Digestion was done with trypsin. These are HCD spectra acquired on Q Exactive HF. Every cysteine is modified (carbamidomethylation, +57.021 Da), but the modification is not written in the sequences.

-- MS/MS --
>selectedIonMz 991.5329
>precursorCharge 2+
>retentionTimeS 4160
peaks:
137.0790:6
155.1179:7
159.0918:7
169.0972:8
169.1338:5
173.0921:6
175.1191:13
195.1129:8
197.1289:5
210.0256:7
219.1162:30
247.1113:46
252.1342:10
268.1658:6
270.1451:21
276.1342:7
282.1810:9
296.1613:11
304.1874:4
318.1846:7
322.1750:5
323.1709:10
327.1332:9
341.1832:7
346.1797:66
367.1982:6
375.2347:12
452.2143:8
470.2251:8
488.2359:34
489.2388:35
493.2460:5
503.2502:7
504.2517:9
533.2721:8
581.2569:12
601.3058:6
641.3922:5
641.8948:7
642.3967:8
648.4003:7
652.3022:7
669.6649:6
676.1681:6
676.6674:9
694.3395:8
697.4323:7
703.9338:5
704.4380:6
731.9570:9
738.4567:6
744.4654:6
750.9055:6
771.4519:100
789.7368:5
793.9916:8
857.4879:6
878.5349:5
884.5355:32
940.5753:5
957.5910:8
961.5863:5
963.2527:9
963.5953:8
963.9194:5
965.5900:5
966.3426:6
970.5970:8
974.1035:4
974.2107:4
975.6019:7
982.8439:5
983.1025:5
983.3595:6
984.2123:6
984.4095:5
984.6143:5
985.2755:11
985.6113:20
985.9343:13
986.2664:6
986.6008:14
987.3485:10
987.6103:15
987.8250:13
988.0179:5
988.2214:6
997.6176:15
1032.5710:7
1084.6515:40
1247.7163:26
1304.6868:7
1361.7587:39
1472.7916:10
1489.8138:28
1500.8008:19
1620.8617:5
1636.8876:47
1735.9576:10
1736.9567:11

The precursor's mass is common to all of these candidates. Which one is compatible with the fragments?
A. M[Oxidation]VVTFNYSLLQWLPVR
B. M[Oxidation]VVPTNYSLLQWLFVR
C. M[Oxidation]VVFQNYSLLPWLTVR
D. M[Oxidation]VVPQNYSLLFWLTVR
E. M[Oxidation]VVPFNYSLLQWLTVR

Choose C, M[Oxidation]VVFQNYSLLPWLTVR.

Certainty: very strong, 99%
Assigned peaks:
ion	m/z
y6	771.4519
b3	346.1797
y13	1636.8876
b2	247.1113
y9	1084.6515
y11	1361.7587
y7	884.5355
a2	219.1162
y12	1489.8138
y10	1247.7163
y8	997.6176
y1	175.1191
y3	375.2347
y14+i	1736.9567
y14	1735.9576
y12-NH3	1472.7916
b3-CH4SO	282.1810
a3	318.1846
int(FQ)	276.1342
imm. W	159.0918
b4	493.2460